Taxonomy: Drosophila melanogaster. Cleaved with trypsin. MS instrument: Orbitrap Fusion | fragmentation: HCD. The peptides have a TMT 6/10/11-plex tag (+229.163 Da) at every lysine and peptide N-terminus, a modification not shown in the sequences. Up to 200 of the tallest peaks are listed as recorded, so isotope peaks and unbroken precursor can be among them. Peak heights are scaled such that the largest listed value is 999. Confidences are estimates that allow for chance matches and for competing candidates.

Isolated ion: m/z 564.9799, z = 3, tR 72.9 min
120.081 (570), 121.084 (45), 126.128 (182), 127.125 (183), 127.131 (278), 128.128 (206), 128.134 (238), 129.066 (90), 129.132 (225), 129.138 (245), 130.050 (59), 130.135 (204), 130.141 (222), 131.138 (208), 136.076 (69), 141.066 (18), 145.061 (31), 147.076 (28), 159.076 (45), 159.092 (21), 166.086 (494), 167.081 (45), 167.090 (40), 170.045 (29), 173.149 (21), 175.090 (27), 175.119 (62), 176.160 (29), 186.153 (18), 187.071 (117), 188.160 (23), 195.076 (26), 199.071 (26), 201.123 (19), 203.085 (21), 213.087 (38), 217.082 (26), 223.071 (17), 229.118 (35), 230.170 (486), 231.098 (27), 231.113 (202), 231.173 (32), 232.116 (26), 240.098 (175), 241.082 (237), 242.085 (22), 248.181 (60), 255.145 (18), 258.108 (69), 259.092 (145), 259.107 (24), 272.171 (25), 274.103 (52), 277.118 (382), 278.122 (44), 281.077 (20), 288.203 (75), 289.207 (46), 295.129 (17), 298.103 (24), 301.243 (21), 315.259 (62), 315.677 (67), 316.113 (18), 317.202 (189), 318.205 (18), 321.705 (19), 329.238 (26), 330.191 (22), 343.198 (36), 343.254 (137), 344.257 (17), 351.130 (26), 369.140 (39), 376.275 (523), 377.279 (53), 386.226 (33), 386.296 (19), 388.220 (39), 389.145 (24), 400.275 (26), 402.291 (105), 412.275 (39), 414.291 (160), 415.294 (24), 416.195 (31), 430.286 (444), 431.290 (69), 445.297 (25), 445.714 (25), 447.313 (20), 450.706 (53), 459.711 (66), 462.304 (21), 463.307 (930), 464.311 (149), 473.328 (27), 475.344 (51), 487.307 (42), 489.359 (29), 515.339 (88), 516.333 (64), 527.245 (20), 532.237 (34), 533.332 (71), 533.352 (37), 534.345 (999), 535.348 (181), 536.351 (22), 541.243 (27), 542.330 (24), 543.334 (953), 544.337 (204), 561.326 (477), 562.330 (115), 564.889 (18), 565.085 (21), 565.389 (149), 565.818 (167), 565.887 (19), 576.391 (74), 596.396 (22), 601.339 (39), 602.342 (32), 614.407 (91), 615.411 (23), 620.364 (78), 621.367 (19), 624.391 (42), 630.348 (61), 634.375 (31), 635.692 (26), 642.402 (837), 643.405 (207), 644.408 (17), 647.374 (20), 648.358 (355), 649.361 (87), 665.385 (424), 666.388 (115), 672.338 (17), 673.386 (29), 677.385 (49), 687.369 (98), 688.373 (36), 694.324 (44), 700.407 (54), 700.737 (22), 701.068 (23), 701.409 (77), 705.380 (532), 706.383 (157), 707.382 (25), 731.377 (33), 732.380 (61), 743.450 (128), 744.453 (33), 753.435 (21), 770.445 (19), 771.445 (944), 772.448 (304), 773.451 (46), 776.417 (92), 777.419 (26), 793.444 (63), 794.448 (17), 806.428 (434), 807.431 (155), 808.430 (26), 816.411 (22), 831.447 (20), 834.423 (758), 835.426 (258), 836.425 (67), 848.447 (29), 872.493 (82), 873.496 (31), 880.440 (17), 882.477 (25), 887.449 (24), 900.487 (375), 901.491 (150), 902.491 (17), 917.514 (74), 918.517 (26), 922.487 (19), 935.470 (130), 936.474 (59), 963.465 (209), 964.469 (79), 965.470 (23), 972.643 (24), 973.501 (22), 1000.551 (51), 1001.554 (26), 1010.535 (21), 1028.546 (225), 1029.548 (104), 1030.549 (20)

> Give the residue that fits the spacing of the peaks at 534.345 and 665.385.
Observed 131.040, residue mass 131.040, matched to methionine (M).

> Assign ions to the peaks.
126.128 -> reporter ion | 127.125 -> reporter ion | 127.131 -> reporter ion | 128.128 -> reporter ion | 128.134 -> reporter ion | 129.132 -> reporter ion | 129.138 -> reporter ion | 130.135 -> reporter ion | 130.141 -> reporter ion | 131.138 -> reporter ion | 141.066 -> internal-AS-H2O | 159.076 -> internal-AS | 175.090 -> internal-MA-CO | 201.123 -> internal-EV-CO | 203.085 -> internal-MA | 229.118 -> internal-EV | 230.170 -> cleaved tag | 231.098 -> internal-EE-CO | 231.173 -> cleaved tag 13C | 240.098 -> internal-EQ-H2O | 241.082 -> internal-EE-H2O | 242.085 -> internal-EE-H2O 13C | 258.108 -> internal-EQ | 259.092 -> internal-EE | 315.259 -> a1 | 343.254 -> b1 | 344.257 -> b1 13C | 376.275 -> y1 | 377.279 -> y1 13C | 386.296 -> a2 | 388.220 -> y5-H2O^2+ | 414.291 -> b2 | 415.294 -> b2 13C | 445.297 -> y2-H2O | 463.307 -> y2 | 464.311 -> y2 13C | 515.339 -> a3 | 516.333 -> y3-H2O | 534.345 -> y3 | 535.348 -> y3 13C | 536.351 -> y3 13C2 | 543.334 -> b3 | 544.337 -> b3 13C | 614.407 -> a4 | 615.411 -> a4 13C | 624.391 -> b4-H2O | 642.402 -> b4 | 643.405 -> b4 13C | 644.408 -> b4 13C2 | 647.374 -> y4-H2O | 648.358 -> y4-NH3 | 649.361 -> y4-NH3 13C | 665.385 -> y4 | 666.388 -> y4 13C | 743.450 -> a5 | 744.453 -> a5 13C | 753.435 -> b5-H2O | 771.445 -> b5 | 772.448 -> b5 13C | 773.451 -> b5 13C2 | 776.417 -> y5-NH3 | 777.419 -> y5-NH3 13C | 793.444 -> y5 | 794.448 -> y5 13C | 872.493 -> a6 | 873.496 -> a6 13C | 882.477 -> b6-H2O | 900.487 -> b6 | 901.491 -> b6 13C | 902.491 -> b6 13C2 | 922.487 -> y6 | 1000.551 -> a7 | 1001.554 -> a7 13C | 1010.535 -> b7-H2O | 1028.546 -> b7 | 1029.548 -> b7 13C | 1030.549 -> b7 13C2

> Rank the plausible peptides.
LAEVEEQMASK (secure)

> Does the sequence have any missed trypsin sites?
The peptide contains none.

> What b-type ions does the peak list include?
b1, b2, b3, b4, b5, b6 and b7.